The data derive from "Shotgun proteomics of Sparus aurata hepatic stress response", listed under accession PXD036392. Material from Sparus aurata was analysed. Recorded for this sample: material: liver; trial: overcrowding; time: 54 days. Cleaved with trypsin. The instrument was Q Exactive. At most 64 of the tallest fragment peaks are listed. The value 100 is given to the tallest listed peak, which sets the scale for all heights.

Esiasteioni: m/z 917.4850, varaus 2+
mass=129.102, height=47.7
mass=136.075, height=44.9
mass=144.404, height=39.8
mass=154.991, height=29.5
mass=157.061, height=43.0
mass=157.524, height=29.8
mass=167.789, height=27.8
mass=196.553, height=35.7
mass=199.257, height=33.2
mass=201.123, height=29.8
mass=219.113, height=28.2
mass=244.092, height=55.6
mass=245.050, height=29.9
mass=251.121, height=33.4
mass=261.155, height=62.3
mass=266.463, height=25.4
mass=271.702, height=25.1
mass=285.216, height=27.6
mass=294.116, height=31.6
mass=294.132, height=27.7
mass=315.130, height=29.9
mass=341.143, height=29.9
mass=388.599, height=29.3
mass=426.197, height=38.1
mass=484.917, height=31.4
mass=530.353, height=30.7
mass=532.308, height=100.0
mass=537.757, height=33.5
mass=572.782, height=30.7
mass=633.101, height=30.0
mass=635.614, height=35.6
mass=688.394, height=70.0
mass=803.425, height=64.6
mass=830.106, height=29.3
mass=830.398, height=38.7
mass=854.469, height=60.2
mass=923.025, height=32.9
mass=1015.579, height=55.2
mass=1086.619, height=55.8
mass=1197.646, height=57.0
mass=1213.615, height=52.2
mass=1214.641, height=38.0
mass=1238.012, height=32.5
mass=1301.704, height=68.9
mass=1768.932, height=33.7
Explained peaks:
261.155 → y3 +GGK
532.308 → y6 +SAL
688.394 → y8 +GV
803.425 → y9 +D
1015.579 → y11 +VL
1086.619 → y12 +A
1301.704 → y14 +SQ
129.102 → y1-H2O
1197.646 → y13-NH3
157.061 → b2-H2O
244.092 → b3-H2O
315.130 → b4-H2O
Call: SSSASLSQAVLDGVSALGGK
P(correct): 90%
Runners-up: none
Elemental formula: C76H132N22O30; Theoretical neutral mass: 1832.9480 Da; Share of listed intensity explained: 39%; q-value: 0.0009; Protein: Phosphoacetylglucosamine mutase (PGM3, A0A671X0C9); Residues: 133-152; Residues whose order the peaks leave open: S1-L6, S7-Q8, V10-L11, G13-V14, S15-L17, G18-K20